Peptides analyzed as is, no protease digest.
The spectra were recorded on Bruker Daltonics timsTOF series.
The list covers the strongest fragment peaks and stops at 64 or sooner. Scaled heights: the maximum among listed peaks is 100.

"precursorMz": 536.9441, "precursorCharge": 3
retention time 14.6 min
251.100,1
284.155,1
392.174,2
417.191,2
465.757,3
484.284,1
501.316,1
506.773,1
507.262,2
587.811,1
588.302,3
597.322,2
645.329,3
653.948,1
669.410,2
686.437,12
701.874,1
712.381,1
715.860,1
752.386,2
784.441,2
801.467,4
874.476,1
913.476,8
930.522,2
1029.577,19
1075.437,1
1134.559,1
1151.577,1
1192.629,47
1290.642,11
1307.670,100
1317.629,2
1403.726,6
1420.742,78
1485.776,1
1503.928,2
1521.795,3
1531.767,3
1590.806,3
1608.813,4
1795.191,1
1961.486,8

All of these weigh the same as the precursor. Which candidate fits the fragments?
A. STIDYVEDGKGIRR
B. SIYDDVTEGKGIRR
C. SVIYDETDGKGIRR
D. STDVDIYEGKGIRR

Candidate A: STIDYVEDGKGIRR. b and y ions matched to peaks: 11 for A, 3 for B, 4 for C and 4 for D.

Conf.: 0.99
Peak annotations: {"b3-H2O": 284.155, "internal IDY": 392.174, "b4": 417.191, "y8++": 465.757, "y4": 501.316, "y9-NH3++": 506.773, "y10-H2O++": 587.811, "y10-NH3++": 588.302, "y11-H2O++": 645.329, "y6-NH3": 669.410, "y6": 686.437, "y12-H2O++": 701.874, "y13-H2O++": 752.386, "y7-NH3": 784.441, "y7": 801.467, "y8-NH3": 913.476, "y8": 930.522, "y9": 1029.577, "y10": 1192.629, "y11-NH3": 1290.642, "y11": 1307.670, "y12-NH3": 1403.726, "y12": 1420.742, "y13": 1521.795, "precursor": 1608.813}